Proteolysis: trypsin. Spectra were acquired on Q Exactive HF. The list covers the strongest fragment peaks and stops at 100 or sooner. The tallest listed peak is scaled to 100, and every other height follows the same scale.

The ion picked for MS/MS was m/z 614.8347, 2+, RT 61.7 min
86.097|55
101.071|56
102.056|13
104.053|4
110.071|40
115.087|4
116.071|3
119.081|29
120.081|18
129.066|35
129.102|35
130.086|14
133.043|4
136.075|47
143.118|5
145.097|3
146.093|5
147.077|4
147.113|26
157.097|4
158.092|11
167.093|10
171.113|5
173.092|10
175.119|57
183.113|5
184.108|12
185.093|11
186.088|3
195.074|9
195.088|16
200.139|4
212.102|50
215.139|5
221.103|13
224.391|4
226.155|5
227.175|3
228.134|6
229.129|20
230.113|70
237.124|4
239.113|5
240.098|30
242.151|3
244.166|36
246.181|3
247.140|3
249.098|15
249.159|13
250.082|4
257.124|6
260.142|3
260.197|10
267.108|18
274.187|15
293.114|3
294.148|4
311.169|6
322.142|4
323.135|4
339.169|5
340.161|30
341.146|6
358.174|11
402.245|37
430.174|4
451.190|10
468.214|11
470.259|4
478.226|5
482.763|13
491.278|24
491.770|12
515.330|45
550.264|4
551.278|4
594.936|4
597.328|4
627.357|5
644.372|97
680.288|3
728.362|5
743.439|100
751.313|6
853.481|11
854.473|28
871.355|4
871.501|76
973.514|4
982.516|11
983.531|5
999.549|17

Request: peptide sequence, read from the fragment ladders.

The precursor m/z of 614.8347 at charge 2+ translates to a neutral mass of 1227.655 Da.

Starting from water plus a proton (19.018), the y series reads from the C-terminus:
y1 175.119: +156.101 = R
y2 274.187: +99.068 = V
y3 402.245: +128.058 = Q
y4 515.330: +113.085 = L/I
y5 644.372: +129.042 = E
y6 743.439: +99.067 = V
y7 871.501: +128.062 = Q
y8 999.549: +128.048 = Q
Beyond the last y ion, up to the whole peptide (MH+): 229.11 = perhaps Q + T (order unknown)

b series | from N-terminus | start H+ (1.007):
b 129.066: +128.059 = perhaps Q, or A + G (order unknown)
b 230.113: +101.047 = T
b 358.174: +128.061 = Q

What the steps support is <gap 128.059>TQQVELQVR; they leave the rest open. L = Leu or Ile.

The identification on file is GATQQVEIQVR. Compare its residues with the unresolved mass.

- GA: calculated 128.059, observed 128.059
Its calculated mass is 1227.657 Da, and the precursor gives 1227.655.

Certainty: 99%
Ion assignments: 86.10 (immonium L/I), 101.07 (a2), 102.06 (immonium E), 129.07 (b2), 145.10 (internal AT-CO), 158.09 (y1-NH3), 173.09 (internal AT), 175.12 (y1), 200.14 (internal QV-CO), 212.10 (b3-H2O), 228.13 (internal QV), 229.13 (internal QQ-CO), 230.11 (b3), 242.15 (internal IQ), 257.12 (internal QQ), 274.19 (y2), 340.16 (b4-H2O), 341.15 (b4-NH3), 358.17 (b4), 402.25 (y3), 470.26 (internal QVEI), 491.28 (y8-H2O 2+), 491.77 (y8-NH3 2+), 515.33 (y4), 644.37 (y5), 743.44 (y6), 853.48 (y7-H2O), 854.47 (y7-NH3), 871.50 (y7), 999.55 (y8)